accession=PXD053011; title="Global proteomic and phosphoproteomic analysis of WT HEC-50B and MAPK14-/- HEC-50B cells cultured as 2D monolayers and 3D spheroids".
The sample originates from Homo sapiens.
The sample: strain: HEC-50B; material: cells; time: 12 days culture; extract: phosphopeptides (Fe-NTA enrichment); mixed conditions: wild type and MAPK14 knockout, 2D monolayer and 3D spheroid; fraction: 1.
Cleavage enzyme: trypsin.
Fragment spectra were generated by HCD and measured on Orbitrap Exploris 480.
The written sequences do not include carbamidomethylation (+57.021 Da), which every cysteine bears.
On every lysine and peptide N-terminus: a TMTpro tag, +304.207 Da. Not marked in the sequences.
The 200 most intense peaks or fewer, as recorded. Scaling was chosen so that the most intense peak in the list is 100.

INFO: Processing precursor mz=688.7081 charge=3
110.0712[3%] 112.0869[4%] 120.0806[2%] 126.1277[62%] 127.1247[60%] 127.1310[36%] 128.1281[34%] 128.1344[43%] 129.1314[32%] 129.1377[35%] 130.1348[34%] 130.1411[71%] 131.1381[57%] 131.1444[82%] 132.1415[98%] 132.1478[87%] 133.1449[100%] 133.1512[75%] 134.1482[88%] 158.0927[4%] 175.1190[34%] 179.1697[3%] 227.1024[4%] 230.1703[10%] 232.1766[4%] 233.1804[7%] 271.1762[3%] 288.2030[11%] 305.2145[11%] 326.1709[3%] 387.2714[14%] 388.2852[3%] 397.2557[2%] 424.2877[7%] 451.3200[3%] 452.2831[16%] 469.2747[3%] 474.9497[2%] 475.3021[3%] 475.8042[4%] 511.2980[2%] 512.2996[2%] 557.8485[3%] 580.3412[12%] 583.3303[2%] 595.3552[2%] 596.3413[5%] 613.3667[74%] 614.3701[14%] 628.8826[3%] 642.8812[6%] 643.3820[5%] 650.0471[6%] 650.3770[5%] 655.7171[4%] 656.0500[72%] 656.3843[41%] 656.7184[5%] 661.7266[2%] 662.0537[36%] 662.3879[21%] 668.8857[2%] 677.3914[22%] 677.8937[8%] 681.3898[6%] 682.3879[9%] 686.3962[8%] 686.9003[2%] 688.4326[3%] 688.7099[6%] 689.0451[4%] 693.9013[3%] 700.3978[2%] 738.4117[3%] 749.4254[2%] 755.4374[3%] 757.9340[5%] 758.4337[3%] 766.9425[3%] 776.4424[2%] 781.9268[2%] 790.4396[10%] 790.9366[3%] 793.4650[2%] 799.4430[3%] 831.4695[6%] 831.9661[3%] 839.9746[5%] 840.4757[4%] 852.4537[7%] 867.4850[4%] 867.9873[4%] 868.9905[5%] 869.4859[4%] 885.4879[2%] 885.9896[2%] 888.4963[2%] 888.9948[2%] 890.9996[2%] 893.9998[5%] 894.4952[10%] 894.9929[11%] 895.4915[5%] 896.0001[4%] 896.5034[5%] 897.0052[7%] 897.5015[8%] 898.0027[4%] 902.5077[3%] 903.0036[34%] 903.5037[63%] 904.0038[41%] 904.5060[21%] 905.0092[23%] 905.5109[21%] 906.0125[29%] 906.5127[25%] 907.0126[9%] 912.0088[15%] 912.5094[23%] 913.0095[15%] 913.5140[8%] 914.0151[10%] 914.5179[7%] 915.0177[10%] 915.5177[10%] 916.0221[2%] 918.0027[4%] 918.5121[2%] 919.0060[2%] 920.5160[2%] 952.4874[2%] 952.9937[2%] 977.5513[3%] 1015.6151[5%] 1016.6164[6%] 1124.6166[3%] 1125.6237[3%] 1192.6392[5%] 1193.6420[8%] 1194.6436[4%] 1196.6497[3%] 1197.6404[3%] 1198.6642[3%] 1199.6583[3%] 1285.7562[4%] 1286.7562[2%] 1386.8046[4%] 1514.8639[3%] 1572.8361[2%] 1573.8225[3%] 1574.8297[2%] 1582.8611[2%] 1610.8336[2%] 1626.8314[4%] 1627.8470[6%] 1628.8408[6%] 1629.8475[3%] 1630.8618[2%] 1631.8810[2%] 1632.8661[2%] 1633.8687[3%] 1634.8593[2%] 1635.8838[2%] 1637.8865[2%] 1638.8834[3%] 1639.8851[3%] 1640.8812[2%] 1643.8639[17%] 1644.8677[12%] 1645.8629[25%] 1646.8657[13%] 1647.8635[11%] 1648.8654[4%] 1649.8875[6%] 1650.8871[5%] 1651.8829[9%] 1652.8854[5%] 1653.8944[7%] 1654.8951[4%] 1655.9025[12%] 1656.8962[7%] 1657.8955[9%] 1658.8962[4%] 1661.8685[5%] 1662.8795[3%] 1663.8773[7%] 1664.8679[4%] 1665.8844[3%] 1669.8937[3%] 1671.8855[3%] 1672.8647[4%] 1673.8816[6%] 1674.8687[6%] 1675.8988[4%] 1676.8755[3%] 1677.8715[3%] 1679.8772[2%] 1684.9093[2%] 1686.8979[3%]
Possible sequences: {"FQTGNKS[Phospho]PEVLR": "confident"}
Modified residues: phosphorylation on S7
Elemental formula: C76[13C]14H149N20[15N]4O28P
Theoretical neutral mass: 2063.1062 Da
Error: -1.8 ppm
Matched intensity: 60%
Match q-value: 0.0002
Protein: Chloride channel CLIC-like protein 1 (CLCC1, Q96S66)
Position in protein: 432-443
Organism: Homo sapiens
Precursor neutral mass: 2063.102 Da
Annotated peaks:
175.1190 y1 +R
288.2030 y2 +L
387.2714 y3 +V
613.3667 y5 +PE
452.2831 b1 +F
580.3412 b2 +Q
681.3898 b3 +T
738.4117 b4 +G
852.4537 b5 +N
642.8812 b6++ +K
158.0927 y1-NH3
271.1762 y2-NH3
595.3552 y5-H2O
596.3413 y5-NH3
682.3879 y6-H3PO4
557.8485 y7-H3PO4++
1285.7562 y9-H3PO4
1386.8046 y10-H3PO4
693.9013 y10-H3PO4++
1514.8639 y11-H3PO4
757.9340 y11-H3PO4++
677.3914 b7-H3PO4++
790.4396 b9-H3PO4++
839.9746 b10-H3PO4++
424.2877 a1
656.0500 parent-H3PO4+++
688.7099 parent+++
326.1709 PEV internal
112.0869 imm(R-NH3)
120.0806 imm(F)
305.2145 intact tag
126.1277 reporter
127.1247 reporter
127.1310 reporter
128.1281 reporter
128.1344 reporter
129.1314 reporter
129.1377 reporter
130.1348 reporter
130.1411 reporter
131.1381 reporter
131.1444 reporter
132.1415 reporter
132.1478 reporter
133.1449 reporter
133.1512 reporter
134.1482 reporter
614.3701 y5 iso1
643.3820 b6++ iso1
656.3843 parent-H3PO4+++ iso1
656.7184 parent-H3PO4+++ iso2
677.8937 b7-H3PO4++ iso1
689.0451 parent+++ iso1
758.4337 y11-H3PO4++ iso1
790.9366 b9-H3PO4++ iso1
840.4757 b10-H3PO4++ iso1
1286.7562 y9-H3PO4 iso1